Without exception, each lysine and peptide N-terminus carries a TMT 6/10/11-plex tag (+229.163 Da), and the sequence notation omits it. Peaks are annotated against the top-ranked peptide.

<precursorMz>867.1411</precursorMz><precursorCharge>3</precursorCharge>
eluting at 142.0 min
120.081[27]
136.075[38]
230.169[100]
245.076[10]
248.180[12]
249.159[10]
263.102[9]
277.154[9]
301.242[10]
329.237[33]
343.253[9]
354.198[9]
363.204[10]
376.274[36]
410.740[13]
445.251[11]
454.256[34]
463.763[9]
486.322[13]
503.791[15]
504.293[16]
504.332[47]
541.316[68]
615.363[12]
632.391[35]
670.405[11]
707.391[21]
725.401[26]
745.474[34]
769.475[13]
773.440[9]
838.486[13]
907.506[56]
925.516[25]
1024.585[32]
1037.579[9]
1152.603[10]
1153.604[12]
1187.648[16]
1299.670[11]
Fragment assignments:
mz,ion
504.332,y2 +KQ
632.391,y3 +Q
745.474,y4 +L
1037.579,y6 +EY
1152.603,y7 +D
1299.670,y8 +F
329.237,b1 +V
541.316,b3 +PD
725.401,b5 +PS
838.486,b6 +L
925.516,b7 +S
1024.585,b8 +V
1187.648,b9 +Y
486.322,y2-H2O
615.363,y3-NH3
707.391,b5-H2O
907.506,b7-H2O
301.242,a1
245.076,int(DE)
249.159,int(YL-CO)
263.102,int(FD)
277.154,int(YL)
120.081,imm F
136.075,imm Y
230.169,intact tag
1153.604,y7 isotope
What it could be:
#1 VPDPSLSVYLFDEYLQKQ, 0.99
Modifications: only the fixed ones; Molecular formula: C116[13C]8H189N23[15N]2O35; Cleavages seen: 13 of 17; Protein: Ferritin light chain (Fer2LCH, Q9VA83); Protein positions: 210-227; Species: Drosophila melanogaster

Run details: The sample is from Drosophila melanogaster. Experimental condition: run type: fraction series; strain: w1118; material: thorax (skeletal muscle), male; mixed conditions: age 1 week and 8 weeks; fraction: 1. Proteins were cut into peptides with trypsin. Instrument = Orbitrap Fusion; fragmentation = HCD.